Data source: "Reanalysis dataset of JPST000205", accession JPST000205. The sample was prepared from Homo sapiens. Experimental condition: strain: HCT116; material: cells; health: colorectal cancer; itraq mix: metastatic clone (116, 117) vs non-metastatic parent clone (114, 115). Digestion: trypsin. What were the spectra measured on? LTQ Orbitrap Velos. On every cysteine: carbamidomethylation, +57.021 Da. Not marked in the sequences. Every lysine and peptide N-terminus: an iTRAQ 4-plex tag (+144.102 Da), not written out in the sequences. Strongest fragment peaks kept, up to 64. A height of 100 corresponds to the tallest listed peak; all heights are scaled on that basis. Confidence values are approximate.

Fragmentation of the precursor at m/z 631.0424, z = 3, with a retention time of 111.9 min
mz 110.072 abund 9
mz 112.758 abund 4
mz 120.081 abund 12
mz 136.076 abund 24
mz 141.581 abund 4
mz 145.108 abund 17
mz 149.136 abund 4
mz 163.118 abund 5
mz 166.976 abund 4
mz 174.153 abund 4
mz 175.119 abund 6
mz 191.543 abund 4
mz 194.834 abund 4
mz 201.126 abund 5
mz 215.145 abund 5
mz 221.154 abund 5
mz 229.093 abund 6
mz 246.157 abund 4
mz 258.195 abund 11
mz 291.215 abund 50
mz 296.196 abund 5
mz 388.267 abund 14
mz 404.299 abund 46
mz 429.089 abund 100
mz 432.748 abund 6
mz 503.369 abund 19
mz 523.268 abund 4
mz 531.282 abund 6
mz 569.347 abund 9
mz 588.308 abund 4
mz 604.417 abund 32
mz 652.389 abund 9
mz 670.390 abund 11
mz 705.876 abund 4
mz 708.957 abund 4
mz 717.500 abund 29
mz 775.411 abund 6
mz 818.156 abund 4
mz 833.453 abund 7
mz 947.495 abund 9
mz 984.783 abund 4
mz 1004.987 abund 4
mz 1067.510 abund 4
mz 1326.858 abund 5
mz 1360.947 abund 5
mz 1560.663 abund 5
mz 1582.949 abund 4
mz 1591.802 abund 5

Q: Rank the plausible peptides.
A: IPVDTYNNILTVLK (confident)

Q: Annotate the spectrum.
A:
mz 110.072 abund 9 [?]
mz 112.758 abund 4 [?]
mz 120.081 abund 12 [?]
mz 136.076 abund 24 [Imm-Y]
mz 141.581 abund 4 [?]
mz 145.108 abund 17 [tag ion]
mz 149.136 abund 4 [?]
mz 163.118 abund 5 [?]
mz 166.976 abund 4 [?]
mz 174.153 abund 4 [?]
mz 175.119 abund 6 [?]
mz 191.543 abund 4 [?]
mz 194.834 abund 4 [?]
mz 201.126 abund 5 [int(TV)]
mz 215.145 abund 5 [?]
mz 221.154 abund 5 [?]
mz 229.093 abund 6 [int(NN)]
mz 246.157 abund 4 [?]
mz 258.195 abund 11 [b1]
mz 291.215 abund 50 [y1]
mz 296.196 abund 5 [?]
mz 388.267 abund 14 [?]
mz 404.299 abund 46 [y2]
mz 429.089 abund 100 [?]
mz 432.748 abund 6 [?]
mz 503.369 abund 19 [y3]
mz 523.268 abund 4 [?]
mz 531.282 abund 6 [?]
mz 569.347 abund 9 [b4]
mz 588.308 abund 4 [?]
mz 604.417 abund 32 [y4]
mz 652.389 abund 9 [?]
mz 670.390 abund 11 [b5]
mz 705.876 abund 4 [?]
mz 708.957 abund 4 [?]
mz 717.500 abund 29 [y5]
mz 775.411 abund 6 [?]
mz 818.156 abund 4 [?]
mz 833.453 abund 7 [b6]
mz 947.495 abund 9 [b7]
mz 984.783 abund 4 [?]
mz 1004.987 abund 4 [?]
mz 1067.510 abund 4 [?]
mz 1326.858 abund 5 [?]
mz 1360.947 abund 5 [?]
mz 1560.663 abund 5 [?]
mz 1582.949 abund 4 [?]
mz 1591.802 abund 5 [?]

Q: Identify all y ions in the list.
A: y1, y2, y3, y4 and y5.

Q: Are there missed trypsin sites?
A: No missed sites.

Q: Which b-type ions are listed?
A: b1, b4, b5, b6 and b7.

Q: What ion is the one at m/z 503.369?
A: The peak at m/z 503.369 is assigned to y3, which represents the last 3 residues (VLK), charge 1+.